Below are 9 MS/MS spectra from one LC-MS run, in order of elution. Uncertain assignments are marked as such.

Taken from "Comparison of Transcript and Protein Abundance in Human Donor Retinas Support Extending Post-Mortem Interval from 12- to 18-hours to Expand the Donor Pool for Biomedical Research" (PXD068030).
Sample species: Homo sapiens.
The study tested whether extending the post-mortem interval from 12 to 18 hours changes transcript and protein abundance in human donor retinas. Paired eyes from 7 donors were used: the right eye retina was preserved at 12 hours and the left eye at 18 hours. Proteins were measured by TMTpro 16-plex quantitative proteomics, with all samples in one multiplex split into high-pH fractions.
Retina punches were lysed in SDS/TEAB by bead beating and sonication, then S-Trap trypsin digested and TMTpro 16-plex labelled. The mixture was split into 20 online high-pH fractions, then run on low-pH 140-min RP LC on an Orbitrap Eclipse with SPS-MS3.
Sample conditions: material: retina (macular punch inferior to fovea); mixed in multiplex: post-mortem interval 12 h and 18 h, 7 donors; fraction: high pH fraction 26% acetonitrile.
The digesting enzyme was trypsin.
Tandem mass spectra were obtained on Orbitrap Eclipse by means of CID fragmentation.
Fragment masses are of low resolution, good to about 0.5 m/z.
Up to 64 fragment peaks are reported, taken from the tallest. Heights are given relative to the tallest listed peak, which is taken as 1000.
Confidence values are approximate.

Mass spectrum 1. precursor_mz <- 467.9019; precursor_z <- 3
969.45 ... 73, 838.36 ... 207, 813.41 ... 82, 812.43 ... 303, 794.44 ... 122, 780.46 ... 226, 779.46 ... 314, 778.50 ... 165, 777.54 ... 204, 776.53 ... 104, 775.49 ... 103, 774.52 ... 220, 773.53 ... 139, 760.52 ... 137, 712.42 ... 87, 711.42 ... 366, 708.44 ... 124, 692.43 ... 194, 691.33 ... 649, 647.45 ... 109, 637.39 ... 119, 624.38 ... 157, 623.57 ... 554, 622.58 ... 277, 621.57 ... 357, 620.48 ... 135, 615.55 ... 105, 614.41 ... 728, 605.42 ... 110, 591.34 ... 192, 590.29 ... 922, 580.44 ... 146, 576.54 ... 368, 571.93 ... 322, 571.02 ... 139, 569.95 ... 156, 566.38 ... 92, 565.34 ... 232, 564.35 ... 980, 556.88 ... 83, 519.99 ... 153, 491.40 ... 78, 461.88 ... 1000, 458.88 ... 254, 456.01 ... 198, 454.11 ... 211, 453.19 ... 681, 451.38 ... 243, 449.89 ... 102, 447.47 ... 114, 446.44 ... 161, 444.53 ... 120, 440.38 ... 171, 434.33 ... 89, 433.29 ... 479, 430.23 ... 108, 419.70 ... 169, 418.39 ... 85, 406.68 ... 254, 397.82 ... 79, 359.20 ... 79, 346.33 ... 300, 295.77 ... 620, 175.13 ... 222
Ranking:
#1 (+304.21)-QMFTHYDR | 99%
Chemical formula: C56[13C]7H93N15[15N]2O17S; Bond coverage: 7 of 7
Ions assigned: 175.13 y1, 295.77 y4++, 346.33 y5++, 397.82 b4-H2O++, 406.68 b4++, 419.70 y6++, 433.29 b1, 434.33 b1 13C, 453.19 y3, 454.11 y3 13C, 461.88 precursor-H2O+++, 556.88 b6++, 564.35 b2, 565.34 b2 13C, 590.29 y4, 591.34 y4 13C, 605.42 b7-H2O++, 614.41 b7++, 691.33 y5, 692.43 y5 13C, 711.42 b3, 712.42 b3 13C, 794.44 b4-H2O, 812.43 b4, 813.41 b4 13C, 838.36 y6, 969.45 y7

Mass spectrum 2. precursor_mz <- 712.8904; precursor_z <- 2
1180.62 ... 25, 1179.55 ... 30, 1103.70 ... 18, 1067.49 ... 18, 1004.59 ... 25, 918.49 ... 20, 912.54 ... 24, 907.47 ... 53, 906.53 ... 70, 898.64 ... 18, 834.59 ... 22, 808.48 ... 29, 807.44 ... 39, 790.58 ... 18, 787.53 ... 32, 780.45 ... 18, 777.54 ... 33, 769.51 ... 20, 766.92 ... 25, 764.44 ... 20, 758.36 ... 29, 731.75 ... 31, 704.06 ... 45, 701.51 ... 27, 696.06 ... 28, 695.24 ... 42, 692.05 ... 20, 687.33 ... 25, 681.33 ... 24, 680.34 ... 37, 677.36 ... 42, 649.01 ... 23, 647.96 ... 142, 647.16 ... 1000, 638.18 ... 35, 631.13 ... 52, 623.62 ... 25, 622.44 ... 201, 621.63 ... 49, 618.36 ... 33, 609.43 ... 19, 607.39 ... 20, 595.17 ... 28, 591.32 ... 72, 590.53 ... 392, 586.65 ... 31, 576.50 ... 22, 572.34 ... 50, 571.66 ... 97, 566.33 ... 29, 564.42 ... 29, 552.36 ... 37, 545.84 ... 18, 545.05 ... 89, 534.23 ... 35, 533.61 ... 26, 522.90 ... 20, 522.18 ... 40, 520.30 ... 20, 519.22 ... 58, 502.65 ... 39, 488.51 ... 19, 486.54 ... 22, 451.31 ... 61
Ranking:
#1 (+304.21)-SGTASVVC(+57.02)LLN | 70%
Ions assigned: 519.22 y4, 520.30 y4 13C, 618.36 y5, 807.44 b6, 906.53 b7, 1179.55 b9, 1180.62 b9 13C

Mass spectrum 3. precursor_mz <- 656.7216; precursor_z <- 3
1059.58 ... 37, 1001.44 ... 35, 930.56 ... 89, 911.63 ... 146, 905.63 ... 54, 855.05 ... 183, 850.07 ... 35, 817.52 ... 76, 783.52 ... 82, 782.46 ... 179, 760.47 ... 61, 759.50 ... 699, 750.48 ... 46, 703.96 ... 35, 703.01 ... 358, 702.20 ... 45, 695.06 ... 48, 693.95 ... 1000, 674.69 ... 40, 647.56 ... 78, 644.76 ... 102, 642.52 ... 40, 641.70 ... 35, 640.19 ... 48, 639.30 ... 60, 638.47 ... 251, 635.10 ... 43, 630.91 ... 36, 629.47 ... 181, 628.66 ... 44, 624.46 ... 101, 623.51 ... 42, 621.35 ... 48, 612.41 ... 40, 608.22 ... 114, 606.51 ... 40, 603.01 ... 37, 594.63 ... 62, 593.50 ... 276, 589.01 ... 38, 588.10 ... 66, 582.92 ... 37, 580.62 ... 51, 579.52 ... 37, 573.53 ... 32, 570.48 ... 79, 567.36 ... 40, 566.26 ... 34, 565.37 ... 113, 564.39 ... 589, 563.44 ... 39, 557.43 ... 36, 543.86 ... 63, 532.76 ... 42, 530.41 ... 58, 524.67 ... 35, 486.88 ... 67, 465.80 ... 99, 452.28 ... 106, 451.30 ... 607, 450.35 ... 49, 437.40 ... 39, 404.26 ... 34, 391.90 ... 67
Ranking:
#1 (+304.21)-VSNLVIEDTELK(+304.21) | 99%
Chemical formula: C75[13C]14H152N16[15N]4O28; Bond coverage: 7 of 11
Ions assigned: 404.26 b1, 451.30 y1, 452.28 y1 13C, 465.80 b6++, 564.39 y2, 565.37 y2 13C, 629.47 b9-H2O++, 638.47 b9++, 693.95 b10-H2O++, 703.01 b10++, 759.50 b11++, 817.52 b5, 930.56 b6, 1059.58 b7

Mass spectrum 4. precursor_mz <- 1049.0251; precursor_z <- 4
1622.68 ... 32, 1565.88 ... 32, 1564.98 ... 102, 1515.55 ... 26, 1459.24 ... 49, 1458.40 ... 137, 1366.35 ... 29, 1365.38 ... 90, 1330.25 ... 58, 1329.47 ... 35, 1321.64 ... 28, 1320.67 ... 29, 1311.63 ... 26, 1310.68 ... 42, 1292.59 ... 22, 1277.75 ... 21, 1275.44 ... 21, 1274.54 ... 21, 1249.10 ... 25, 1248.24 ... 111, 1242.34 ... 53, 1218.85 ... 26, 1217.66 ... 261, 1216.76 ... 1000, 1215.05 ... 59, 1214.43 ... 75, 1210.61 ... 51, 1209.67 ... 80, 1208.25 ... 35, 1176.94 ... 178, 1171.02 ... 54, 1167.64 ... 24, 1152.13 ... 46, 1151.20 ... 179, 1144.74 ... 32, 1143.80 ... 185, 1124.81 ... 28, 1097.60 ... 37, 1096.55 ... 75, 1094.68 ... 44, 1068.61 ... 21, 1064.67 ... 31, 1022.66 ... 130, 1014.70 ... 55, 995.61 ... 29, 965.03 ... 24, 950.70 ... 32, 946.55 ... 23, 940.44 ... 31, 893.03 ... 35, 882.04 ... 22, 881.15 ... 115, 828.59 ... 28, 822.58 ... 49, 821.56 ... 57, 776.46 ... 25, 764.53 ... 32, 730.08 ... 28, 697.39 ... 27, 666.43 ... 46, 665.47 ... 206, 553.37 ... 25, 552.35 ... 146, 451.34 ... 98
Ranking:
#1 (+304.21)-SAGDGTDWEK(+304.21)EDQC(+57.02)LMPEAWNVDQGVITK(+304.21) via the M+1 peak | 98%
Chemical formula: C163[13C]21H286N40[15N]6O60S2; Bond coverage: 13 of 28
Ions assigned: 451.34 y1, 552.35 y2, 553.37 y2 13C, 665.47 y3, 666.43 y3 13C, 764.53 y4, 821.56 y5, 828.59 b10++, 881.15 y13++, 893.03 b11++, 946.55 y14++, 1014.70 b13++, 1064.67 y7, 1151.20 b15++, 1216.76 b16++, 1277.75 y9, 1365.38 b19++, 1458.40 b20++, 1564.98 b22++

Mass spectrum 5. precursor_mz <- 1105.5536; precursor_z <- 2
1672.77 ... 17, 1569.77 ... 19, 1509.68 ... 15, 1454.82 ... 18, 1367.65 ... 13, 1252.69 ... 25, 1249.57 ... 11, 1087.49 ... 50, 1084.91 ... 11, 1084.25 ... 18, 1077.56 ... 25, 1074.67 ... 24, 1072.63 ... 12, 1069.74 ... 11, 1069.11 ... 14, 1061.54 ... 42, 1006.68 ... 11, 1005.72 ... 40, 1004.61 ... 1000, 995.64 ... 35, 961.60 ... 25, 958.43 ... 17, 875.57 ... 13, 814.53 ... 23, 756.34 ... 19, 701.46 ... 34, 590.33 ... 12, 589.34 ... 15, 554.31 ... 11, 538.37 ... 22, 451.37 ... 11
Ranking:
#1 TTPPMLDSDGSFFLYSK(+304.21) | 99%
Chemical formula: C95[13C]7H153N19[15N]2O31S; Bond coverage: 8 of 16
Ions assigned: 451.37 y1, 538.37 y2, 701.46 y3, 756.34 b7, 814.53 y4, 958.43 b9, 961.60 y5, 995.64 y15-H2O++, 1004.61 y15++, 1249.57 b12, 1252.69 y8, 1509.68 b14, 1672.77 b15

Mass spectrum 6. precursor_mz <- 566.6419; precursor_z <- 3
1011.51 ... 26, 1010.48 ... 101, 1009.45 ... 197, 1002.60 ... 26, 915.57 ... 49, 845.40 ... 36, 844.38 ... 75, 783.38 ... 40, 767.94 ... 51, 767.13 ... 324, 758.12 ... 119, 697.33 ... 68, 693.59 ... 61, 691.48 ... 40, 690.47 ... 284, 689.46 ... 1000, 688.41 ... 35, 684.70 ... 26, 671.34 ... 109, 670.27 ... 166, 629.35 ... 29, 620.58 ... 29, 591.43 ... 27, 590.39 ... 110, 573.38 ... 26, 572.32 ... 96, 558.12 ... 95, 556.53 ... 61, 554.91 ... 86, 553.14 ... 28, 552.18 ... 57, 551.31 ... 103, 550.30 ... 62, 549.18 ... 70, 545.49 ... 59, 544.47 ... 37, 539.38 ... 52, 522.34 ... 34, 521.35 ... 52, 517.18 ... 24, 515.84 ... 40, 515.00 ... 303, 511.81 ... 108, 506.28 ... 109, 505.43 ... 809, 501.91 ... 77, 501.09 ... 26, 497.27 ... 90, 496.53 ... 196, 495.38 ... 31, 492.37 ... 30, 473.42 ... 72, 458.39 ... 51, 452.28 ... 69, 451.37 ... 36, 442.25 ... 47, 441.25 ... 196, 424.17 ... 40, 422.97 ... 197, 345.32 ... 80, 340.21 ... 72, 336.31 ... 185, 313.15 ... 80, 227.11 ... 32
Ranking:
#1 (+304.21)-ALTVPELTQQM(+15.99)F | 99%
Chemical formula: C70[13C]7H125N15[15N]2O23S; Bond coverage: 7 of 11
Ions assigned: 313.15 y2, 441.25 y3, 442.25 y3 13C, 458.39 b6++, 515.00 b7++, 551.31 y4-H2O, 572.32 b3-H2O, 573.38 b3-H2O 13C, 590.39 b3, 591.43 b3 13C, 629.35 b9++, 670.27 y5, 689.46 b4, 690.47 b4 13C, 758.12 b11-H2O++, 767.13 b11++, 783.38 y6, 915.57 b6, 1009.45 y8, 1010.48 y8 13C

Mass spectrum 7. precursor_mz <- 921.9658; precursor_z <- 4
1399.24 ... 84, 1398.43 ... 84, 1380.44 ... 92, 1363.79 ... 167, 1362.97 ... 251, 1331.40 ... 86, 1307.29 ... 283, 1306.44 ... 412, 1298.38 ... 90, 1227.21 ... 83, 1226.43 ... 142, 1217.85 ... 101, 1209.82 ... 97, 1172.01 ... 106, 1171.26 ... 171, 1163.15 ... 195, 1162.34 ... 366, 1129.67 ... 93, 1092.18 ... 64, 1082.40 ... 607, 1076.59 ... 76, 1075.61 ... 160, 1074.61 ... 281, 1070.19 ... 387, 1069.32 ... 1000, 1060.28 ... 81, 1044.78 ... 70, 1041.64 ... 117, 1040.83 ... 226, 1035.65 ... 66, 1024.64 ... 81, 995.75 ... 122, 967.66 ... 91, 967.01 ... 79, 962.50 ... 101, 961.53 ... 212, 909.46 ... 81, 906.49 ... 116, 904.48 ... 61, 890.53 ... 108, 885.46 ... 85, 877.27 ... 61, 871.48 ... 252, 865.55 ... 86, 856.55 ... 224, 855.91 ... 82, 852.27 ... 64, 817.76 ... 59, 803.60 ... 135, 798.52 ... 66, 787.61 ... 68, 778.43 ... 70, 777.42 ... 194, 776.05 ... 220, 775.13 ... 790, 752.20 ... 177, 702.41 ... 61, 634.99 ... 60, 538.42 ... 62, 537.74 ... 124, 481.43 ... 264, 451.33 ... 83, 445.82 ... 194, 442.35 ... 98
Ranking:
#1 (+304.21)-ETGANLAIC(+57.02)QWGFDDEAN(+0.98)HLLLQNNLPAVR | 85%
Chemical formula: C155[13C]7H251N43[15N]2O51S; Bond coverage: 15 of 29
Ions assigned: 442.35 y4, 538.42 y5-NH3, 752.20 y13++, 775.13 y20+++ or b11++, 777.42 b5, 778.43 b5 13C, 787.61 y14++, 817.76 y21+++, 852.27 y15++, 890.53 b6, 909.46 y16++, 961.53 b7, 962.50 b7 13C, 967.01 y17++, 1024.64 y9, 1040.83 y18++, 1069.32 y19++, 1074.61 b8, 1075.61 b8 13C, 1092.18 b17++, 1162.34 y20++, 1226.43 y21++, 1306.44 y22++, 1331.40 b21++, 1362.97 y23++, 1398.43 y24++

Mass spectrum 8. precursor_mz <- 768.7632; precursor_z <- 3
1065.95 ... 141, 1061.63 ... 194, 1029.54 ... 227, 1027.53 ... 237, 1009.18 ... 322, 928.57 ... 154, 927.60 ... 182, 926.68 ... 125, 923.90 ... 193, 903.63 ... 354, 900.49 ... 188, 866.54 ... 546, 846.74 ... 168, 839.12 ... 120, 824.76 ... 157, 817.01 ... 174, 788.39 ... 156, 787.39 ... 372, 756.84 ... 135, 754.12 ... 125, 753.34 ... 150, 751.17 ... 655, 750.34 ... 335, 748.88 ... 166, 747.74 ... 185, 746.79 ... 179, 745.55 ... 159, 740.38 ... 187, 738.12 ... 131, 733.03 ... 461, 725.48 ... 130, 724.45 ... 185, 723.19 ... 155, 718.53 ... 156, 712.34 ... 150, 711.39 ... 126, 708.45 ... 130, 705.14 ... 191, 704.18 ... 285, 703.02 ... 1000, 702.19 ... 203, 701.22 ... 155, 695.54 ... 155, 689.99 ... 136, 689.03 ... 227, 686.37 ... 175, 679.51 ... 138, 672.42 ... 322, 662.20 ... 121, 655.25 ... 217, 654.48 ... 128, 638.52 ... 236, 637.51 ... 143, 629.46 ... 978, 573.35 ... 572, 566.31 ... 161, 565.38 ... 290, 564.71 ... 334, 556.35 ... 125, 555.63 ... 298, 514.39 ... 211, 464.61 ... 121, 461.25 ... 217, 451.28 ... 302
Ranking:
#1 (+304.21)-GVPQIEVTFEIDVN(+0.98)GILR | 95%
Chemical formula: C98[13C]7H171N23[15N]2O32; Bond coverage: 12 of 17
Ions assigned: 461.25 b2, 573.35 y5, 629.46 b9-H2O++, 638.52 b9++, 672.42 y6, 686.37 b4, 689.03 y12++, 703.02 b10++, 750.34 b11-H2O++, 753.34 y13++, 787.39 y7, 788.39 y7 13C, 817.01 b12++, 866.54 b13++, 900.49 y8, 923.90 b14++, 1009.18 b16++, 1027.53 b7, 1029.54 y9

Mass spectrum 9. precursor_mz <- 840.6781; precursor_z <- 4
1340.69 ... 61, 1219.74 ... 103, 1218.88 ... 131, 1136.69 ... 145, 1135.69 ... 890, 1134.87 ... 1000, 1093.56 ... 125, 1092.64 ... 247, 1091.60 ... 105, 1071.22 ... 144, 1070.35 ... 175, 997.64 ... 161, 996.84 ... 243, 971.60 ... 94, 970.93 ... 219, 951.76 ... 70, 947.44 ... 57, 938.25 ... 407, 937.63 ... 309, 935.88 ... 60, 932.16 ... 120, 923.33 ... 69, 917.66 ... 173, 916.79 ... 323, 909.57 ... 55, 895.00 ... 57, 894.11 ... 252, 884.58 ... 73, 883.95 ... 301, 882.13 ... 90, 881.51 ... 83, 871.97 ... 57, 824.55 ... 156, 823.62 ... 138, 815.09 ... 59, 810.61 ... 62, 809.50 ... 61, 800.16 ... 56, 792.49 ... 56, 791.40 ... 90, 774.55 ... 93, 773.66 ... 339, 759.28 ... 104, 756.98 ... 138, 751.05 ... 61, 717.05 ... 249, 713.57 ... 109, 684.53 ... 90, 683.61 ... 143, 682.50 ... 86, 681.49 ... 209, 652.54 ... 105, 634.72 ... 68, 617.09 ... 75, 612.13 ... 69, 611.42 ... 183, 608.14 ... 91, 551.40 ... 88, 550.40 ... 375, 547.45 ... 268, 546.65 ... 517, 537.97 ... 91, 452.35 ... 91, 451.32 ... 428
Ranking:
#1 (+304.21)-AYHEQLSVAEITN(+0.98)AC(+57.02)FEPANQMVK(+304.21) | 85%
#2 (+304.21)-AYHEQLSVAEITNAC(+57.02)FEPAN(+0.98)QMVK(+304.21) | 5%
Chemical formula: C135[13C]14H233N33[15N]4O46S2; Bond coverage: 11 of 23
Ions assigned for the leading candidate: 451.32 y1, 452.35 y1 13C, 546.65 y7++, 550.40 y2, 551.40 y2 13C, 617.09 b8++, 652.54 b9++, 681.49 y3, 682.50 y3 13C, 717.05 b10++, 773.66 b11++, 791.40 y4-H2O, 800.16 y11++, 809.50 y4, 815.09 b12-H2O++, 881.51 b13++, 916.79 b14++, 1091.60 y7, 1134.87 b17++